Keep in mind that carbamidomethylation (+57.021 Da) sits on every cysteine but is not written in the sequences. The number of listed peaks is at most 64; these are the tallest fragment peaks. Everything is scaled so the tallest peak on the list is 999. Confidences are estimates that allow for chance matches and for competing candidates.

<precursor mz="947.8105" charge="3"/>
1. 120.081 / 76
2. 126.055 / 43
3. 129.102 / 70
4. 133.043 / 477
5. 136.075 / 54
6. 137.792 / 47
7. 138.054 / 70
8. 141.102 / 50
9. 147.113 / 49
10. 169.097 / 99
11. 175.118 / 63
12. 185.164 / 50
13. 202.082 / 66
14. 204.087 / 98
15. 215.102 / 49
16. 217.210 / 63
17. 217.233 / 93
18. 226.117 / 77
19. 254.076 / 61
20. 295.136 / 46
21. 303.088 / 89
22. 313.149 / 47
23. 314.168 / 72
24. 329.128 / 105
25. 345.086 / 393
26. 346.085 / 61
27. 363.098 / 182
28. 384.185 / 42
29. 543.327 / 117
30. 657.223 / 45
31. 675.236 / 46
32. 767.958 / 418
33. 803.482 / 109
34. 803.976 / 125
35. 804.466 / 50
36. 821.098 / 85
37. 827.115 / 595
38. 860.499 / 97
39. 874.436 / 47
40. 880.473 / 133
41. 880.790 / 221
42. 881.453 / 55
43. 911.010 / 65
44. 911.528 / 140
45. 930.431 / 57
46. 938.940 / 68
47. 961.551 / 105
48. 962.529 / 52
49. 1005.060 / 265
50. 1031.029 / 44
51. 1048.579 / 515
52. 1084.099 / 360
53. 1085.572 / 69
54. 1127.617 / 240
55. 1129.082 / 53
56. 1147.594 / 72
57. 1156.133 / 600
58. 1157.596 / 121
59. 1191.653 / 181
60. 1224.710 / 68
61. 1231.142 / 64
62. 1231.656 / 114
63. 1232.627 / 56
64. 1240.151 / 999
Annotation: 133.043 -> immonium C(cam); 141.102 -> internal PA-CO; 169.097 -> internal PA; 175.118 -> y1; 226.117 -> internal PAG; 313.149 -> internal PAGS; 329.128 -> internal CPA; 345.086 -> b3-H2O; 363.098 -> b3; 384.185 -> internal TNAP; 543.327 -> y5; 657.223 -> b7-H2O; 675.236 -> b7; 767.958 -> y15^2; 803.482 -> y16^2; 803.976 -> y16^2 13C; 827.115 -> y26^3; 860.499 -> y17^2; 911.010 -> y18^2; 961.551 -> y19^2; 1005.060 -> y20^2; 1048.579 -> y21^2; 1084.099 -> y22^2; 1127.617 -> y23^2; 1147.594 -> y24-NH3^2; 1156.133 -> y24^2; 1191.653 -> y25^2; 1224.710 -> y12; 1231.142 -> y26-H2O^2; 1231.656 -> y26-NH3^2; 1240.151 -> y26^2
Putative peptide: N[+0.9840]SCPAGSASSTTNAPGRPSALTLVPITGR
Confidence in the match: very high, 98%
Modifications: deamidation on N1; Molecular formula: C117H197N37O43S; Precursor error: +0.4 ppm; Explained intensity: 74%; Cleavages seen: 15 of 28; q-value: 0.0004; Protein match: Coiled-coil domain-containing protein 177 (CCDC177, Q9NQR7); Location: 273-301; Species: Homo sapiens; Residues the ladder does not order: N1-C3, P15-R17, P18-V24, P25-G28

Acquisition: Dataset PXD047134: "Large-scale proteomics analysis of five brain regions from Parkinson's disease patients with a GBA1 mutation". The sample under study is from Homo sapiens. Recorded for this sample: material: brain tissue; clinical group: idiopathic Parkinson's disease. Proteins were digested with trypsin. Instrument: Q Exactive HF (fragmentation by HCD).